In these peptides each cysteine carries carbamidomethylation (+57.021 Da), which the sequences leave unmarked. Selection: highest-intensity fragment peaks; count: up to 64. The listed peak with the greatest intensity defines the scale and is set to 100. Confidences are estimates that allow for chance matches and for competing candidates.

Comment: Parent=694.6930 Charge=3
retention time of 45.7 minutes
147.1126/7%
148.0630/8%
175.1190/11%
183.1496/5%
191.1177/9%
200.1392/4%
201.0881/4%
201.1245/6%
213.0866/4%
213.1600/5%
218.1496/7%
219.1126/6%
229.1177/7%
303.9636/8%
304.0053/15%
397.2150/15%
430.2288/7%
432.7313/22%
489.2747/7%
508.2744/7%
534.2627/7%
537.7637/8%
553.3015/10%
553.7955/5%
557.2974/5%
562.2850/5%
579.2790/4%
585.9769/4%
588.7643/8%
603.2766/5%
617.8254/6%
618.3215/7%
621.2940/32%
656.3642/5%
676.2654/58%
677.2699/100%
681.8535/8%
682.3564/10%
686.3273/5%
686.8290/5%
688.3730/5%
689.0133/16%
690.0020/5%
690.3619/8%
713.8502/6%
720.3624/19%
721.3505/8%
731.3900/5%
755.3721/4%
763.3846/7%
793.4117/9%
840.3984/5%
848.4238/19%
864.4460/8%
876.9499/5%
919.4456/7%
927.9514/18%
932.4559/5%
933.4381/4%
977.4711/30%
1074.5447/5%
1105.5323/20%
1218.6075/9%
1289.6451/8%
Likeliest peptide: KVEAEVHAIQEQVSSQGSR
Match probability: 99%
Modified residues: none
Error: +3.4 ppm
Bond coverage: 12 of 18
From protein: Elastin microfibril interfacer 3 (EMILIN3, F1N2E4)
Location: 749-767
Taxon: Bos taurus
Order not shown by the fragments: K1-V2, E3-E5, S15-S18
Matched peaks:
147.1126/7% "unassigned"
148.0630/8% "unassigned"
175.1190/11% "y1"
183.1496/5% "unassigned"
191.1177/9% "unassigned"
200.1392/4% "unassigned"
201.0881/4% "internal-EA"
201.1245/6% "internal-VE-CO"
213.0866/4% "unassigned"
213.1600/5% "unassigned"
218.1496/7% "unassigned"
219.1126/6% "unassigned"
229.1177/7% "internal-VE"
303.9636/8% "unassigned"
304.0053/15% "unassigned"
397.2150/15% "b7++"
430.2288/7% "unassigned"
432.7313/22% "b8++"
489.2747/7% "b9++"
508.2744/7% "unassigned"
534.2627/7% "y5"
537.7637/8% "unassigned"
553.3015/10% "b10++"
553.7955/5% "unassigned"
557.2974/5% "b5"
562.2850/5% "unassigned"
579.2790/4% "unassigned"
585.9769/4% "unassigned"
588.7643/8% "unassigned"
603.2766/5% "y6-H2O"
617.8254/6% "b11++"
618.3215/7% "b11++ isotope"
621.2940/32% "y6"
656.3642/5% "b6"
676.2654/58% "unassigned"
677.2699/100% "unassigned"
681.8535/8% "b12++"
682.3564/10% "b12++ isotope"
686.3273/5% "unassigned"
686.8290/5% "unassigned"
688.3730/5% "unassigned"
689.0133/16% "parent-NH3+++"
690.0020/5% "unassigned"
690.3619/8% "unassigned"
713.8502/6% "y13++"
720.3624/19% "y7"
721.3505/8% "unassigned"
731.3900/5% "b13++"
755.3721/4% "unassigned"
763.3846/7% "y14++"
793.4117/9% "b7"
840.3984/5% "unassigned"
848.4238/19% "y8"
864.4460/8% "b8"
876.9499/5% "unassigned"
919.4456/7% "y17-NH3++"
927.9514/18% "y17++"
932.4559/5% "unassigned"
933.4381/4% "unassigned"
977.4711/30% "y9"
1074.5447/5% "unassigned"
1105.5323/20% "y10"
1218.6075/9% "y11"
1289.6451/8% "y12"

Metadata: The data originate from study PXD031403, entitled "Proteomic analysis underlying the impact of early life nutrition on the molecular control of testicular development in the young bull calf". Source organism: Bos taurus. Conditions of this sample: material: testes parenchyma. Digestion enzyme: trypsin. The instrument was Q Exactive, and the fragmentation method was HCD.